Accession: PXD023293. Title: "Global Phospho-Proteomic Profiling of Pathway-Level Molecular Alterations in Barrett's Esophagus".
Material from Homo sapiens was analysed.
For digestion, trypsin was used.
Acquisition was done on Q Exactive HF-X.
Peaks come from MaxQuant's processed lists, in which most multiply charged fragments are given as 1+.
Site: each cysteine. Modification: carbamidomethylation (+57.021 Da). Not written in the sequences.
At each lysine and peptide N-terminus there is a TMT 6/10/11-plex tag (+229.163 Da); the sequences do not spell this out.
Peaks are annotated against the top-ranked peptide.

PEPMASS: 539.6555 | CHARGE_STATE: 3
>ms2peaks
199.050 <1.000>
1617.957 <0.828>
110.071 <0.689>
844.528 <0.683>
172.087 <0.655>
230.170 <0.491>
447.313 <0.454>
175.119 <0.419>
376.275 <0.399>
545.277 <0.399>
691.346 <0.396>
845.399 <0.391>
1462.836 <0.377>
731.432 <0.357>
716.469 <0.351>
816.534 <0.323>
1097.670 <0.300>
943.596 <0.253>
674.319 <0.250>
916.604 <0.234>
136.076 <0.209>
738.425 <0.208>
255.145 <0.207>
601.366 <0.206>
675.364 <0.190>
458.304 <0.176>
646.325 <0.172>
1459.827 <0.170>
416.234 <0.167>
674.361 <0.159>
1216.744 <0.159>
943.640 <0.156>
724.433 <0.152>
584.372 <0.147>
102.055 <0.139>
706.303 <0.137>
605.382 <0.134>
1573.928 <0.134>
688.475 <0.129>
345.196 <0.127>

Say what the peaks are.
844.528	b(3)
230.170	cleaved tag
175.119	y(1)
716.469	b(2)
816.534	a(3)
1097.670	b(6)
943.596	b(4)
255.145	y(2)-NH3
674.361	y(6)
102.055	Imm-E
688.475	a(2)

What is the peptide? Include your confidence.
KEQVPGFTPR
How sure: secure

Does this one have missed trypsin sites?
1 (after K1).

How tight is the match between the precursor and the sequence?
We calculate m/z 539.6557, so the error is -0.3 ppm.